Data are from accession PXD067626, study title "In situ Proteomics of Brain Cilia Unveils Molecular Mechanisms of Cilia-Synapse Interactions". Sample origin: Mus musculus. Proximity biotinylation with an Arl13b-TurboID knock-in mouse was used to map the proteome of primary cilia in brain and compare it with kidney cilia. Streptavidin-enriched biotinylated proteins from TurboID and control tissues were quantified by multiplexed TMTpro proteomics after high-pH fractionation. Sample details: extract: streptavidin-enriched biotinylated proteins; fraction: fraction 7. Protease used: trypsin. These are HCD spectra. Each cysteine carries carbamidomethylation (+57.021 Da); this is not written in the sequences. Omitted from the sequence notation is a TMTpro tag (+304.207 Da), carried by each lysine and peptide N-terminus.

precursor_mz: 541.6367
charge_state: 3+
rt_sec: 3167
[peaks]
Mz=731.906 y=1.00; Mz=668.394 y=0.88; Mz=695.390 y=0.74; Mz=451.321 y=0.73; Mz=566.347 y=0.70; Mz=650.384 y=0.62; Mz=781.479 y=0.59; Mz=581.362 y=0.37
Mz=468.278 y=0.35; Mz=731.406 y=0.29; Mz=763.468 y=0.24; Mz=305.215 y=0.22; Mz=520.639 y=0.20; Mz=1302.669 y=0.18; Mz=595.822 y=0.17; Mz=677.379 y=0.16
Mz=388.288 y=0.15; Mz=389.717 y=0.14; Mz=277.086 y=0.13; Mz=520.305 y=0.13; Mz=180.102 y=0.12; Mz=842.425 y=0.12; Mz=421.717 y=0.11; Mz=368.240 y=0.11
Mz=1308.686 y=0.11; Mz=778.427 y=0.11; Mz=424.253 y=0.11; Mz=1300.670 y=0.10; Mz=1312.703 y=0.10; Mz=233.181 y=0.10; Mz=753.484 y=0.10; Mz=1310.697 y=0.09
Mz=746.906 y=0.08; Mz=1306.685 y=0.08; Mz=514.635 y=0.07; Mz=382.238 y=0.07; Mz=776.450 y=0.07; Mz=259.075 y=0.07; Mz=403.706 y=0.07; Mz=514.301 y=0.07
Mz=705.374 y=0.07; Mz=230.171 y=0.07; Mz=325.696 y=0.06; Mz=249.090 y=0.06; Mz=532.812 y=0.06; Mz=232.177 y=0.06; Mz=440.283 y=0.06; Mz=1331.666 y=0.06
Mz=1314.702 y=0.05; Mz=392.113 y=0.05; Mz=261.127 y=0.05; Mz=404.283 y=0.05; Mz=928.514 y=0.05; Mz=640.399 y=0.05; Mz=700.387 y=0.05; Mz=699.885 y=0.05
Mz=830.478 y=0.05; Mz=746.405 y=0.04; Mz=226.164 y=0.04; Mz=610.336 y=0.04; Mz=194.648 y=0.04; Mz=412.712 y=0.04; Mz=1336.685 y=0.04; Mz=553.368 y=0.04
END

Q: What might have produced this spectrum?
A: YLSLM(+15.99)EDK
Chance of being right: 99%
Competing matches: -

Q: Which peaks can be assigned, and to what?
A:
451.321: y_1
226.164: y_1++
566.347: y_2
695.390: y_3
842.425: y_4
421.717: y_4++
468.278: b_1
581.362: b_2
668.394: b_3
781.479: b_4
928.514: b_5
677.379: y_3-H2O
778.427: y_4-CH4SO
389.717: y_4-CH4SO++
412.712: y_4-H2O++
650.384: b_3-H2O
763.468: b_4-H2O
440.283: a_1
553.368: a_2
640.399: a_3
753.484: a_4
520.305: parent-CH4SO+++
249.090: internal M(+15.99)E-CO
259.075: internal M(+15.99)E-H2O
261.127: internal LM(+15.99)
277.086: internal M(+15.99)E
392.113: internal M(+15.99)ED
305.215: whole tag
520.639: parent-CH4SO+++ M+1

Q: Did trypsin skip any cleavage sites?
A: None present.

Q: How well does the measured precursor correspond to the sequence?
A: The deviation from the calculated m/z of 541.6367 is 0.0 ppm.

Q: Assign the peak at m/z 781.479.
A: Assignment for m/z 781.479: b_4, i.e. the first 4 residues (YLSL), charge 1+.

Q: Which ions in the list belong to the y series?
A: y1, y2, y3 and y4.